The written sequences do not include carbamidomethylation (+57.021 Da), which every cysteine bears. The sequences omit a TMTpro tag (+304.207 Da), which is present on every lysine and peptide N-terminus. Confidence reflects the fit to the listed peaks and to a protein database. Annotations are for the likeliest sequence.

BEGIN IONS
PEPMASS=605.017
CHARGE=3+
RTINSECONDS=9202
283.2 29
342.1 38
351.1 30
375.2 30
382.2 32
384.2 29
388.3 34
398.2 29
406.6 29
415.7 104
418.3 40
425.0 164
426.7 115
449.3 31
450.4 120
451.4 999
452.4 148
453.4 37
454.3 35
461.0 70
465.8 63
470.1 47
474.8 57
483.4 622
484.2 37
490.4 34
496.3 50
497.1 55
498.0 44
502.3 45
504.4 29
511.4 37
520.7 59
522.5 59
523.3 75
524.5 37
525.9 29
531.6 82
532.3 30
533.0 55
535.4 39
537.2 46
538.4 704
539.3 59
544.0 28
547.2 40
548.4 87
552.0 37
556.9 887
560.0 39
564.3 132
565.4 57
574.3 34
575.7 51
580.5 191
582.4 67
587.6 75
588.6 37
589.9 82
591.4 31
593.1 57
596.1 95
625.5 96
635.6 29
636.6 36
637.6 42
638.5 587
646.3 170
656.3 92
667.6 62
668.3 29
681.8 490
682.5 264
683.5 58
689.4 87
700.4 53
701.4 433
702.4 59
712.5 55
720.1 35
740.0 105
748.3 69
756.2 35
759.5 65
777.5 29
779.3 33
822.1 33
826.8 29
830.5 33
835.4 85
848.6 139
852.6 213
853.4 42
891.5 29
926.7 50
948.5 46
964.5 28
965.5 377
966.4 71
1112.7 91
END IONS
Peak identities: 425.0 y(4)++, 426.7 b(5)++, 451.4 y(1)+, 452.4 y(1)+ 13C, 483.4 b(6)++, 538.4 y(2)+, 539.3 y(2)+ 13C, 556.9 b(7)++, 638.5 b(8)++, 681.8 b(9)++, 689.4 b(4)+, 701.4 y(3)+, 702.4 y(3)+ 13C, 848.6 y(4)+, 852.6 b(5)+, 965.5 b(6)+, 966.4 b(6)+ 13C, 1112.7 b(7)+
What it could be: {"GVIDYIFYSK": "firm, 99%"}
Mods: only the fixed ones; Chemical formula: C75[13C]14H135N13[15N]4O22; Calculated mass: 1812.0319 Da; Share of listed intensity explained: 58%; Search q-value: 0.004; Source protein: CCR4-NOT transcription complex subunit 6-like (CNOT6L, Q96LI5); Species: Homo sapiens; Measured neutral mass: 1812.029 Da; Residues whose order the peaks leave open: G1-D4

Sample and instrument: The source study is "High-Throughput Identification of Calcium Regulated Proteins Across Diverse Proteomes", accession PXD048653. Organism of origin: Homo sapiens. The sample: strain: HEK293T; material: cell lysate, soluble fraction after heating; treatment: thermal gradient 42-62 °C (PISA); fraction: 3. Digestion of the proteins employed trypsin. Peptides were fragmented with CID and the spectra were recorded on Orbitrap Eclipse. MS2 resolution: low (0.5 m/z tolerance).